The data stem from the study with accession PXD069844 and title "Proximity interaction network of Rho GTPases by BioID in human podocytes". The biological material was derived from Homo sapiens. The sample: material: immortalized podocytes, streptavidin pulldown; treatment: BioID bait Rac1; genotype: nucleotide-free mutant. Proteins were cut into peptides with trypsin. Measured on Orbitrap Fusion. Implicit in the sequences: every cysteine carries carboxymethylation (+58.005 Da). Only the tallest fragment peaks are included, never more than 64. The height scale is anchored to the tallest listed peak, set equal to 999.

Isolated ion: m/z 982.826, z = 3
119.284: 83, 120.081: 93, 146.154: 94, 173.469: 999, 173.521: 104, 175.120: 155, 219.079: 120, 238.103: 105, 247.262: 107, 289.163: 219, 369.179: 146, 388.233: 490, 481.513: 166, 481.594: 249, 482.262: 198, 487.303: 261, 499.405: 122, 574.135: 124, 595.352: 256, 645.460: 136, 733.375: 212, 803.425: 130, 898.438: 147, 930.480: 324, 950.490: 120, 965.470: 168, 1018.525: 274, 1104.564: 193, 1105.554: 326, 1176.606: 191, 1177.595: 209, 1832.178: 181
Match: IDGPVISESTPIAETIM[+15.9949]ASSN[+0.9840]ESLVVNR [more likely than not, 80%]
Fragment annotation: y3 388.233 | y10 1105.554 | y9 1018.525 | y4 487.303 | b6 595.352 | y2 289.163 | b5 482.262 | y11 1176.606 | y18-H2O²⁺ 965.470 | y1 175.120 | internal-DGPV 369.179 | internal-M[+15.9949]A 219.079